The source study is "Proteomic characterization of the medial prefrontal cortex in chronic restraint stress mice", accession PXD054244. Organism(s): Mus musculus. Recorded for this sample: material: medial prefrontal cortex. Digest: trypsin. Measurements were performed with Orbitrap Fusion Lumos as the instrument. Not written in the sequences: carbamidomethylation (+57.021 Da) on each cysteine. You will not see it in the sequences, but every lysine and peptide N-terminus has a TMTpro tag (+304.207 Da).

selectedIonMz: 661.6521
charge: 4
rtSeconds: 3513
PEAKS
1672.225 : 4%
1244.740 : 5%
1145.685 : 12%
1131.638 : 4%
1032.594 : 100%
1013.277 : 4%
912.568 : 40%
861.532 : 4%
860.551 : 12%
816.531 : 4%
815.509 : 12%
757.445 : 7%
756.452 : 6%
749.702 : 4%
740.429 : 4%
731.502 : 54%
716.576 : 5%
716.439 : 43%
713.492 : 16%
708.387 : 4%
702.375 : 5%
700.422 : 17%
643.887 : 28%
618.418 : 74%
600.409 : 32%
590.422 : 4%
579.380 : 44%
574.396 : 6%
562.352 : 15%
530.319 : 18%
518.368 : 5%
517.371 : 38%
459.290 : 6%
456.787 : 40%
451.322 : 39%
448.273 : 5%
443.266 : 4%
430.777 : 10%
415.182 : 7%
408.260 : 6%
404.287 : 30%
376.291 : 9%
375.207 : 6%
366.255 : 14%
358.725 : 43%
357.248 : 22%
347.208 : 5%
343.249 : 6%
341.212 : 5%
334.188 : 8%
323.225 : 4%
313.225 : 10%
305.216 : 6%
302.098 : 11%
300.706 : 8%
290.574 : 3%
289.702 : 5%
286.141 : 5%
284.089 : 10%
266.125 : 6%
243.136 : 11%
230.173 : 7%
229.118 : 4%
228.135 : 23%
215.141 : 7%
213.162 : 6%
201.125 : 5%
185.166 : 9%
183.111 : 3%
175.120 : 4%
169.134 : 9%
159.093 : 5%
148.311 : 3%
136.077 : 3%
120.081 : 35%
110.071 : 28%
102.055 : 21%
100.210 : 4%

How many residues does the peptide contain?
Residues: 19.

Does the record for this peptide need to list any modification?
Modifications to report: none.

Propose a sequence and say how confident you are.
VLTLEGDLVLGGLFPVHQK
Probability: 0.99

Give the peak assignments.
1032.594 b7 | 618.418 b3 | 731.502 b4 | 579.380 y2 | 716.439 y3 | 358.725 y3++ | 912.568 y5 | 456.787 y5++ | 451.322 y1 | 517.371 b2 | 120.081 imm F | 600.409 b3-H2O | 404.287 b1 | 110.071 imm H | 643.887 y9++ | 228.135 internal LGG | 102.055 imm E | 530.319 y6++ | 700.422 y10++ | 713.492 b4-H2O | 562.352 y2-NH3 | 860.551 b5 | 1145.685 b8 | 815.509 y4 | 302.098 internal EGD | 243.136 internal LE | 284.089 internal EGD-H2O | 185.166 internal LV-CO | 376.291 a1 | 334.188 internal PVH | 415.182 internal LEGD | 215.141 internal LT | 408.260 y4++ | 213.162 internal LV | 305.216 tag ion | 266.125 internal HQ | 375.207 internal GGLF | 1244.740 b9 | 286.141 internal GDL | 201.125 internal DL-CO | 448.273 y5-NH3++ | 590.422 a3 | 229.118 internal DL